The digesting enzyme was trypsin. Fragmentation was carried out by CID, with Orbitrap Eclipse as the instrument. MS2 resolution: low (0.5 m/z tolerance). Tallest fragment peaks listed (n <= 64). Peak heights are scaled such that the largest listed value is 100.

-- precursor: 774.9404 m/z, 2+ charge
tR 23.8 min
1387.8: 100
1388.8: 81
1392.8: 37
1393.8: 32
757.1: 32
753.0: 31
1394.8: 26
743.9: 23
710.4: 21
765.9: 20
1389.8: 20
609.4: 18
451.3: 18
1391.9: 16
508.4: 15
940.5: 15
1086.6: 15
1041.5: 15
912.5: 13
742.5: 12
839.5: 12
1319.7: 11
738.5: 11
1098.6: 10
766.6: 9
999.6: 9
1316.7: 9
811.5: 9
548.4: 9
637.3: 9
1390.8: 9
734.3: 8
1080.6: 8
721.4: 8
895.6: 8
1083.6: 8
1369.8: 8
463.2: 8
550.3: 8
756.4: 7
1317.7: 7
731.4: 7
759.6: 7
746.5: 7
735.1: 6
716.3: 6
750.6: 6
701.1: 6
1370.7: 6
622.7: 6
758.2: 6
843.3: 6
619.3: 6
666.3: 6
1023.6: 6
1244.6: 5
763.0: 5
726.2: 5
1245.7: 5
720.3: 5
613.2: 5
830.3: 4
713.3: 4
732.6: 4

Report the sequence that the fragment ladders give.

The precursor ion at m/z 774.9404 carries charge 2+, so its neutral mass is 1547.866 Da.

Starting from water plus a proton (19.018), the y series reads from the C-terminus:
y1 451.3: +432.3 = K(+304.21)
y2 508.4: +57.1 = G
y3 609.4: +101.0 = T
y4 710.4: +101.0 = T
y5 811.5: +101.1 = T
y6 912.5: +101.0 = T
y7 999.6: +87.1 = S
y8 1086.6: +87.0 = S
The gap from the last y ion to the whole peptide (MH+) is 462.3, which corresponds to a gap, perhaps A + S, or G + T, after taking off the terminal +304.21

b series from the N-terminal end, starting value H+ (1.007):
b2 463.2: +462.2 = a gap, perhaps A + S, or G + T, after taking off the terminal +304.21
b3 550.3: +87.1 = S
b4 637.3: +87.0 = S
b5 738.5: +101.2 = T
b6 839.5: +101.0 = T
b7 940.5: +101.0 = T
b8 1041.5: +101.0 = T
b9 1098.6: +57.1 = G
Last b -> MH+ - H2O (whole peptide): 432.3 = K(+304.21)

These steps get as far as <gap 462.2>SSTTTTGK(+304.21), leaving the gaps open.

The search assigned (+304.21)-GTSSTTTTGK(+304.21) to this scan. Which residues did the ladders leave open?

(+304.21)-GT accounts for the 462.2 gap (calc. 462.276).
The whole peptide comes to 1547.865 Da, against 1547.866 measured.

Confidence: 99%
Explained peaks: y1 (451.3), y2 (508.4), y3 (609.4), y4 (710.4), y5 (811.5), y6 (912.5), y7 (999.6), y8 (1086.6), b2 (463.2), b3 (550.3), b4 (637.3), b5 (738.5), b6 (839.5), b7 (940.5), b8 (1041.5), b9 (1098.6), b4-H2O (619.3), b5-H2O (720.3), b8-H2O (1023.6), b9-H2O (1080.6), prec-H2O^2 (765.9)